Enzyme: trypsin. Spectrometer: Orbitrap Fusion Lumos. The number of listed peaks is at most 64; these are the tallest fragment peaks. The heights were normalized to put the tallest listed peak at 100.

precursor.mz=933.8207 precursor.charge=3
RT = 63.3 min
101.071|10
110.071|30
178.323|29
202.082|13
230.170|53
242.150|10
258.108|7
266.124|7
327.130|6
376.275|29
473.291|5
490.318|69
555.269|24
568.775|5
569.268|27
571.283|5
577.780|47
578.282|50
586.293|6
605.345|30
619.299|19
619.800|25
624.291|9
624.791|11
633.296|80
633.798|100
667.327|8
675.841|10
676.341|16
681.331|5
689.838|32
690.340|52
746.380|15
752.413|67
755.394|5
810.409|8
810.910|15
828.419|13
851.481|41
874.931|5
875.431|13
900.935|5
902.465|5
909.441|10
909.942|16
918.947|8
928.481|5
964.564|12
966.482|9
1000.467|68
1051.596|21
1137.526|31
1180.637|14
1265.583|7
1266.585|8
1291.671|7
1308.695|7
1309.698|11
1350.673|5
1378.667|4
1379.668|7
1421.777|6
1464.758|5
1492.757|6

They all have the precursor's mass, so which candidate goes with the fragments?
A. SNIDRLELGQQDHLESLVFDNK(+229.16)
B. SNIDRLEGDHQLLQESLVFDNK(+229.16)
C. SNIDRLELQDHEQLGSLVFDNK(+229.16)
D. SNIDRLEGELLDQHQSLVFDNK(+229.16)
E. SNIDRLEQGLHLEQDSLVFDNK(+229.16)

The answer is B, SNIDRLEGDHQLLQESLVFDNK(+229.16). The b and y ion matches total 13 for A, 23 for B, 11 for C, 12 for D and 11 for E.

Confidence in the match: high
Fragment assignments: 101.071: imm Q; 110.071: imm H; 202.082: b(2); 230.170: cleaved tag; 242.150: internal-QL; 258.108: internal-QE; 266.124: internal-HQ; 376.275: y(1); 473.291: y(2)-NH3; 490.318: y(2); 569.268: b(10)++; 586.293: b(5); 605.345: y(3); 624.291: b(11)-H2O++; 624.791: b(11)-H2O++ M+1; 633.296: b(11)++; 633.798: b(11)++ M+1; 681.331: b(12)-NH3++; 689.838: b(12)++; 690.340: b(12)++ M+1; 746.380: b(13)++; 752.413: y(4); 810.409: b(14)++; 828.419: b(7); 851.481: y(5); 874.931: b(15)++; 909.441: b(16)-H2O++; 909.942: b(16)-H2O++ M+1; 964.564: y(6); 966.482: b(17)-NH3++; 1000.467: b(9); 1051.596: y(7); 1137.526: b(10); 1180.637: y(8); 1265.583: b(11); 1266.585: b(11) M+1; 1291.671: y(9)-NH3; 1308.695: y(9); 1309.698: y(9) M+1; 1350.673: a(12); 1378.667: b(12); 1379.668: b(12) M+1; 1421.777: y(10)